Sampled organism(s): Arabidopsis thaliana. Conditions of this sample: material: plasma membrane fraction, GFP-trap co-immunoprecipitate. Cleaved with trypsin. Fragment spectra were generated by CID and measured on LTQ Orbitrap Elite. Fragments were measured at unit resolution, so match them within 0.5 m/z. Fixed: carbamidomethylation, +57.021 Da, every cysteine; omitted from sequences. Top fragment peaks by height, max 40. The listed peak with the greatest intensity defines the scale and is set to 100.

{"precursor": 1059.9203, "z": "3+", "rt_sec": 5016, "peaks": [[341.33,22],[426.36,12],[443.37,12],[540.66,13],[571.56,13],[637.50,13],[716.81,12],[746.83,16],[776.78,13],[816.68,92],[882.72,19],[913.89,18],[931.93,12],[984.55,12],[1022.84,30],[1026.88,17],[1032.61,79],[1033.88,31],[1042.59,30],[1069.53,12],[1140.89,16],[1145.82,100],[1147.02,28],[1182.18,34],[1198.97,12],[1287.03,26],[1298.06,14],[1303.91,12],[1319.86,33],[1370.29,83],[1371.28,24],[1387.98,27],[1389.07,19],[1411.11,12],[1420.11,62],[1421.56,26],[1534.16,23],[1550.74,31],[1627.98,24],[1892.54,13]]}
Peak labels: 341.33 b3, 637.50 y11++, 816.68 y7, 882.72 b8, 913.89 y23+++, 931.93 y8, 984.55 y25+++, 1032.61 y9, 1145.82 y10, 1287.03 b11, 1387.98 y12, 1389.07 y12 isotope, 1550.74 y13, 1627.98 b14
Assignment: INIVTEIVKEFELVYNKLTDTQLAEVR
Posterior probability: 90%
Elemental formula: C144H237N35O45 | Theoretical neutral mass: 3176.7333 Da | Precursor mass error: +1.8 ppm | Intensity explained: 45% | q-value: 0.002 | From protein: ATP synthase subunit delta, chloroplastic (ATPD, Q9SSS9) | Protein's organism: Arabidopsis thaliana | Residues whose order the peaks leave open: I1-N2, T5-V8, K9-F11, E12-V14, T21-R27